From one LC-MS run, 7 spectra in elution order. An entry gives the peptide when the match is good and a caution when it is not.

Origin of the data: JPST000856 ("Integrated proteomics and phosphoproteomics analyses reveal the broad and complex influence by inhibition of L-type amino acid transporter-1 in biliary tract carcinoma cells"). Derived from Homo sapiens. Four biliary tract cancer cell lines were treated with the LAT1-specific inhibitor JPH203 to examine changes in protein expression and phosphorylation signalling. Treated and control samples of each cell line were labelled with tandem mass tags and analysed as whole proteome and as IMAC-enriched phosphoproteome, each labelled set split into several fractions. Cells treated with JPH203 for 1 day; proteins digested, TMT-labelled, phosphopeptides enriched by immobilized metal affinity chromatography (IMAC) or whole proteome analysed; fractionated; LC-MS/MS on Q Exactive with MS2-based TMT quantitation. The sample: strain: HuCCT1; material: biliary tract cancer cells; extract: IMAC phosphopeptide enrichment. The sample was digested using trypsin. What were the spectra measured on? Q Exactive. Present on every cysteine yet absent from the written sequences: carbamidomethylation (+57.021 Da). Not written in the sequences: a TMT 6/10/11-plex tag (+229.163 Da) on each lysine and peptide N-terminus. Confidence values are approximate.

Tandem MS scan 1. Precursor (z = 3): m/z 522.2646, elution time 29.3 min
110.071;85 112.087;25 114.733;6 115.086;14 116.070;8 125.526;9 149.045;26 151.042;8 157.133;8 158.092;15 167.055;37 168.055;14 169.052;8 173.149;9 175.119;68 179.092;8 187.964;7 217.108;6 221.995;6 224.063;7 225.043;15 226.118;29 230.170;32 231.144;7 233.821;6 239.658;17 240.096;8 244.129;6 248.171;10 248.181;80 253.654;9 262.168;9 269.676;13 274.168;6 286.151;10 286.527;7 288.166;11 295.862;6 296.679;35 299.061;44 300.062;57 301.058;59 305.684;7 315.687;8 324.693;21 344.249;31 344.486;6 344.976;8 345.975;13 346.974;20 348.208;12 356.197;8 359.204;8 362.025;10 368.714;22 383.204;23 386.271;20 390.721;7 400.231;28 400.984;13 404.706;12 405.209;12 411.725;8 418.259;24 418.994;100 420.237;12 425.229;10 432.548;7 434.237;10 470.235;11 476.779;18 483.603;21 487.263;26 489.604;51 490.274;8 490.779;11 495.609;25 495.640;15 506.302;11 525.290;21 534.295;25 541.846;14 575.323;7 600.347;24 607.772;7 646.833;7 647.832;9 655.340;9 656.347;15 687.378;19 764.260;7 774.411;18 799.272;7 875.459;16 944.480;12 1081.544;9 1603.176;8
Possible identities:
#1 RHS[Phospho]TSSLSPQR: 95%
Mass error: -0.1 ppm | Observed mass: 1563.772 Da | Order not fixed by the main ion series: P9-Q10
Fragment assignments: 175.119: y1, 400.231: y3, 487.263: y4, 600.347: y5, 687.378: y6, 774.411: y7, 875.459: y8, 386.271: b1, 262.168: b2²⁺, 158.092: y1-NH3, 286.151: y2-NH3, 383.204: y3-NH3, 470.235: y4-NH3, 944.480: y9-H3PO4, 1081.544: y10-H3PO4, 506.302: b2-NH3, 253.654: b2-NH3²⁺, 296.679: b3-H3PO4²⁺, 390.721: b5-H3PO4²⁺, 434.237: b6-H3PO4²⁺, 490.779: b7-H3PO4²⁺, 534.295: b8-H3PO4²⁺, 489.604: parent-H3PO4³⁺, 110.071: imm. H, 112.087: imm. R-NH3, 230.170: intact tag

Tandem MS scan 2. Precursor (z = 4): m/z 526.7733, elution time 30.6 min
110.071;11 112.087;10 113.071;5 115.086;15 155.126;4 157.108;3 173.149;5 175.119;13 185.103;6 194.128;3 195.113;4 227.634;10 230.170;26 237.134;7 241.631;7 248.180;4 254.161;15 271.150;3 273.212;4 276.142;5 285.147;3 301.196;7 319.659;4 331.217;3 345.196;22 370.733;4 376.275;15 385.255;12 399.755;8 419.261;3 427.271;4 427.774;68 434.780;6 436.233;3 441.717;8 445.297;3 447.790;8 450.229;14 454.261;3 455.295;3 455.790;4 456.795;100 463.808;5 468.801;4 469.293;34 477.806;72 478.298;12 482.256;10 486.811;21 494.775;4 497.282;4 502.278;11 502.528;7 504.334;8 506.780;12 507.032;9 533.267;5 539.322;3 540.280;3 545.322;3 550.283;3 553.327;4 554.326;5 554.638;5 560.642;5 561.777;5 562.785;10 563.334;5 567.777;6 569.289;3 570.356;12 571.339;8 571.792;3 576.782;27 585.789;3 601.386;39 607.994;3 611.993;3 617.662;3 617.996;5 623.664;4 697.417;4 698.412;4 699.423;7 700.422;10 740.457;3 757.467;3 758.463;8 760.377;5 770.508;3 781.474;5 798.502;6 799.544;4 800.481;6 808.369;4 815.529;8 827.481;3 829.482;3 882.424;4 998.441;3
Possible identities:
#1 DHSSSRPSS[Phospho]PRPQK: 80%
#2 DHSSSRPS[Phospho]SPRPQK: 15%
Observed mass: 2103.064 Da
Fragment assignments (first sequence): 376.275: y1, 504.334: y2, 601.386: y3, 301.196: y3²⁺, 427.774: y5²⁺, 345.196: b1, 482.256: b2, 241.631: b2²⁺, 569.289: b3, 285.147: b3²⁺, 450.229: b6²⁺, 740.457: y4-NH3, 370.733: y4-NH3²⁺, 419.261: y5-NH3²⁺, 554.326: y8-H3PO4²⁺, 276.142: b3-H2O²⁺, 319.659: b4-H2O²⁺, 882.424: b6-NH3, 441.717: b6-NH3²⁺, 533.267: b8-H2O²⁺, 576.782: b9-H3PO4²⁺, 454.261: a2, 502.278: parent-H3PO4⁴⁺, 110.071: imm. H, 112.087: imm. R-NH3, 230.170: intact tag, 502.528: parent-H3PO4⁴⁺ M+1

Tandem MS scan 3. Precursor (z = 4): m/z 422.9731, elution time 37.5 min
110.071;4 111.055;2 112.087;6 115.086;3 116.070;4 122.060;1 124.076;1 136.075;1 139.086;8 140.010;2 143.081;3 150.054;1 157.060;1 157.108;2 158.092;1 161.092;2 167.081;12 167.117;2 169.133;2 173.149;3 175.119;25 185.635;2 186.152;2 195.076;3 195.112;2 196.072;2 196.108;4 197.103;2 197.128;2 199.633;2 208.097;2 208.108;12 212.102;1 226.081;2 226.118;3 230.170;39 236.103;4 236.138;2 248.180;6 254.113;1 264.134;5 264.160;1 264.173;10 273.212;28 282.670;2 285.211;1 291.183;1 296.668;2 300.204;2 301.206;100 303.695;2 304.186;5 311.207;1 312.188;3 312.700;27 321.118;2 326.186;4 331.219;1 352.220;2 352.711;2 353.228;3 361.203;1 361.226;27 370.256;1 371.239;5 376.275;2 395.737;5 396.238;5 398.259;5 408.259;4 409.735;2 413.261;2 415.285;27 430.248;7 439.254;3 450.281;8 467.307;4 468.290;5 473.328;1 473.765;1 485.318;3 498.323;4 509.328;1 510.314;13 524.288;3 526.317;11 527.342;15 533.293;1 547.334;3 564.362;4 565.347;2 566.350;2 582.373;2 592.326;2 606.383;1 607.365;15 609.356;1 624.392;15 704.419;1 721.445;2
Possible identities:
#1 APQTSSS[Phospho]PPPVRR: 95%
Mass error: +1.4 ppm | Observed mass: 1687.863 Da | Order not fixed by the main ion series: T4-S7, P10-V11
Fragment assignments: 175.119: y1, 331.219: y2, 527.342: y4, 264.173: y4²⁺, 624.392: y5, 312.700: y5²⁺, 721.445: y6, 361.226: y6²⁺, 301.206: b1, 398.259: b2, 526.317: b3, 157.108: y1-H2O, 158.092: y1-NH3, 413.261: y3-NH3, 509.328: y4-H2O, 510.314: y4-NH3, 607.365: y5-NH3, 304.186: y5-NH3²⁺, 704.419: y6-NH3, 352.711: y6-NH3²⁺, 395.737: y7-H3PO4²⁺, 439.254: y8-H3PO4²⁺, 533.293: y10-H3PO4²⁺, 609.356: b4-H2O, 273.212: a1, 498.323: a3, 167.117: internal-PP-CO, 169.133: internal-PV-CO, 195.112: internal-PP, 197.128: internal-PV, 226.118: internal-PQ, 353.228: internal-PVR, 450.281: internal-PPVR, 547.334: internal-PPPVR, 112.087: imm. R-NH3, 230.170: intact tag, 396.238: y7-H3PO4²⁺ M+1

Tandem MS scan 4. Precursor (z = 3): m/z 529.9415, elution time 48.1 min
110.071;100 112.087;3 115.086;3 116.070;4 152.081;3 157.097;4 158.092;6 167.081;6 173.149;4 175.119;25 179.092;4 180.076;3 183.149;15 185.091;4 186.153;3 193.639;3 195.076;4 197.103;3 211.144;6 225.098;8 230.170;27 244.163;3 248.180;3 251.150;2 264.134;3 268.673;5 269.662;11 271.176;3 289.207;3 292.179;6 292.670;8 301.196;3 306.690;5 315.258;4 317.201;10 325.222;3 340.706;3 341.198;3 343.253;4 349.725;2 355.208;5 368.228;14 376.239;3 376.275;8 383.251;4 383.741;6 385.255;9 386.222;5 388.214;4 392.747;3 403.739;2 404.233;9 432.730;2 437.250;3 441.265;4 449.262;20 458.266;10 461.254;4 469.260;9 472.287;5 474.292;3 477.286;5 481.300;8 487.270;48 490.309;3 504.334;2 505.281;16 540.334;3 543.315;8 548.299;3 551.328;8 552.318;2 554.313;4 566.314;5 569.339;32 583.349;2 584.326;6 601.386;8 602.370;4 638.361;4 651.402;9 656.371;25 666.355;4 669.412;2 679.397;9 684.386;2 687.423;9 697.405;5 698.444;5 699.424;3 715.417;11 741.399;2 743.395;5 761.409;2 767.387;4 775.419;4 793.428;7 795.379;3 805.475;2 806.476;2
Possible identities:
#1 SSTPLHS[Phospho]PSPIR: 75%
#2 SST[Phospho]PLHSPSPIR: 25%
Observed mass: 1586.803 Da
Fragment assignments (first sequence): 175.119: y1, 385.255: y3, 472.287: y4, 569.339: y5, 317.201: b1, 404.233: b2, 505.281: b3, 715.417: b5, 158.092: y1-NH3, 271.176: y2-NH3, 368.228: y3-NH3, 551.328: y5-H2O, 552.318: y5-NH3, 638.361: y6-H3PO4, 775.419: y7-H3PO4, 388.214: y7-H3PO4²⁺, 386.222: b2-H2O, 487.270: b3-H2O, 584.326: b4-H2O, 697.405: b5-H2O, 461.254: b7-H3PO4²⁺, 289.207: a1, 376.239: a2, 477.286: a3, 687.423: a5, 157.097: internal-PS-CO, 167.081: internal-PS-H2O, 183.149: internal-PL-CO, 185.091: internal-PS, 211.144: internal-PL, 251.150: internal-LH, 110.071: imm. H, 112.087: imm. R-NH3, 230.170: intact tag

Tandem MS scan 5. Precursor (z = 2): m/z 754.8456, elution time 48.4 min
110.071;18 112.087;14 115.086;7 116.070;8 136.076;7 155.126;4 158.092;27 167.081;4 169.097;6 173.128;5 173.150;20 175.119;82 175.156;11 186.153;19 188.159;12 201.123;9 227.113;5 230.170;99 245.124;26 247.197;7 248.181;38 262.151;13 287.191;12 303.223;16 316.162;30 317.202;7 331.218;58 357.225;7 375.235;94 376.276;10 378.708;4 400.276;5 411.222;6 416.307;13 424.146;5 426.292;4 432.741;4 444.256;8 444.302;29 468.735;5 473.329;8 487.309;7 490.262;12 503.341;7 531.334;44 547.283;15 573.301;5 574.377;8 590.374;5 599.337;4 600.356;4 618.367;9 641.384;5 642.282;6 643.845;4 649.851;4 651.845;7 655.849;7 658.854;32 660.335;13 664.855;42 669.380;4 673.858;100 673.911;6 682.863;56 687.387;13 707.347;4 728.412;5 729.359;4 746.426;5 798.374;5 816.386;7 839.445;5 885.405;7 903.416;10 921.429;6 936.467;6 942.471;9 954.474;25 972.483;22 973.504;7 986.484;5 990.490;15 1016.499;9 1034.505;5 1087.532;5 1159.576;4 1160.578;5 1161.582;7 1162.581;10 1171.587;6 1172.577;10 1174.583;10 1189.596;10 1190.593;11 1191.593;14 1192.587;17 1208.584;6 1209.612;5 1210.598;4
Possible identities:
#1 TLSSS[Phospho]SM[Oxidation]DLSR: 65%
#2 TLSSSS[Phospho]M[Oxidation]DLSR: 25%
#3 TLSS[Phospho]SSM[Oxidation]DLSR: 5%
Observed mass: 1507.677 Da
Fragment assignments (first sequence): 175.119: y1, 262.151: y2, 375.235: y3, 490.262: y4, 331.218: b1, 444.302: b2, 531.334: b3, 618.367: b4, 158.092: y1-NH3, 245.124: y2-NH3, 357.225: y3-H2O, 573.301: y5-CH4SO, 660.335: y6-CH4SO, 426.292: b2-H2O, 600.356: b4-H2O, 687.387: b5-H3PO4, 303.223: a1, 416.307: a2, 503.341: a3, 590.374: a4, 112.087: imm. R-NH3, 230.170: intact tag

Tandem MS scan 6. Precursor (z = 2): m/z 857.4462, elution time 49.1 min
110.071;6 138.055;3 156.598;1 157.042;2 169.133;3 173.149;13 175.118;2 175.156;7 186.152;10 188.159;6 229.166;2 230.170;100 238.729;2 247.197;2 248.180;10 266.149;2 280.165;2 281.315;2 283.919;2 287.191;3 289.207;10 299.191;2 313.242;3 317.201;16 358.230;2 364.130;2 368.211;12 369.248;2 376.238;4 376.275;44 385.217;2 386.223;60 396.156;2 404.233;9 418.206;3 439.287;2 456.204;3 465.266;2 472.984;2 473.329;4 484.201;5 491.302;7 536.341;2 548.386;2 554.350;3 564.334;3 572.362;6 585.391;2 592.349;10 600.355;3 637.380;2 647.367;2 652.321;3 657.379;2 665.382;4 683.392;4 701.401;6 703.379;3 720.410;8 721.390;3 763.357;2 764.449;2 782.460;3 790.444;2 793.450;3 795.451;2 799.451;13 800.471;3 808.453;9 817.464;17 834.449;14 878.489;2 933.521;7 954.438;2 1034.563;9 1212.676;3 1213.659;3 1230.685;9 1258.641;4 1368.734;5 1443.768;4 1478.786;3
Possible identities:
#1 SS[Phospho]PVTVNQTDK: 98%
Mass error: +1.6 ppm | Observed mass: 1712.878 Da | Order not fixed by the main ion series: P3-V4
Fragment assignments: 376.275: y1, 491.302: y2, 592.349: y3, 720.410: y4, 834.449: y5, 933.521: y6, 1034.563: y7, 1230.685: y9, 317.201: b1, 484.201: b2, 703.379: y4-NH3, 1212.676: y9-H2O, 1213.659: y9-NH3, 386.223: b2-H3PO4, 683.392: b5-H3PO4, 763.357: b5-H2O, 782.460: b6-H3PO4, 289.207: a1, 456.204: a2, 808.453: parent-H3PO4²⁺, 230.170: intact tag

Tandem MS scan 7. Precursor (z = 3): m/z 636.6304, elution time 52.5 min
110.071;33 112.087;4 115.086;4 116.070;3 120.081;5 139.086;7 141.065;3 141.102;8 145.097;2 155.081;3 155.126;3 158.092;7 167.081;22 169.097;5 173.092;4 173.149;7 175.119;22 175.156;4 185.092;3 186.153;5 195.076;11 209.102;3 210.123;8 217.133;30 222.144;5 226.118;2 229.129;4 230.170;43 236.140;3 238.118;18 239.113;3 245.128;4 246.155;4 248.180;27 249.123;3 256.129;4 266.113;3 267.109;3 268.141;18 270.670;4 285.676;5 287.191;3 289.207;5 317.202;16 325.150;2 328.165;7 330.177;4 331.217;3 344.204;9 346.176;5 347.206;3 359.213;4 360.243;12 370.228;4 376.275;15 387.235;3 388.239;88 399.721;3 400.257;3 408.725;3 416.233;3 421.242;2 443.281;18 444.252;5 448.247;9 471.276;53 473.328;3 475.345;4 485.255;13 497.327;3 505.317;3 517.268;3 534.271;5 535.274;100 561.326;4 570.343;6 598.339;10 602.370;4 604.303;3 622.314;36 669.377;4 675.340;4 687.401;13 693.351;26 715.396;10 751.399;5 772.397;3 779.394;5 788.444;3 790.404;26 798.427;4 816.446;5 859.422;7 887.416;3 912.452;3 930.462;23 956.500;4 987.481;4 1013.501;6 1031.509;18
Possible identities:
#1 SAM[Oxidation]PFTAS[Phospho]PASSTTAR: 98%
Mass error: -0.3 ppm | Observed mass: 1906.869 Da | Order not fixed by the main ion series: P4-F5, T6-S8
Fragment assignments: 175.119: y1, 246.155: y2, 347.206: y3, 448.247: y4, 622.314: y6, 693.351: y7, 790.404: y8, 317.202: b1, 388.239: b2, 535.274: b3, 779.394: b5, 158.092: y1-NH3, 229.129: y2-NH3, 330.177: y3-NH3, 604.303: y6-H2O, 675.340: y7-H2O, 772.397: y8-H2O, 859.422: y9-H3PO4, 930.462: y10-H3PO4, 1031.509: y11-H3PO4, 370.228: b2-H2O, 471.276: b3-CH4SO, 517.268: b3-H2O, 715.396: b5-CH4SO, 816.446: b6-CH4SO, 289.207: a1, 360.243: a2, 751.399: a5, 141.102: internal-PA-CO, 145.097: internal-TA-CO, 155.081: internal-TA-H2O, 169.097: internal-PA, 173.092: internal-TA, 217.133: internal-PF-CO, 238.118: internal-PAS-H2O, 245.128: internal-PF, 249.123: internal-FT, 256.129: internal-PAS, 328.165: internal-PFT-H2O, 346.176: internal-PFT, 112.087: imm. R-NH3, 120.081: imm. F, 230.170: intact tag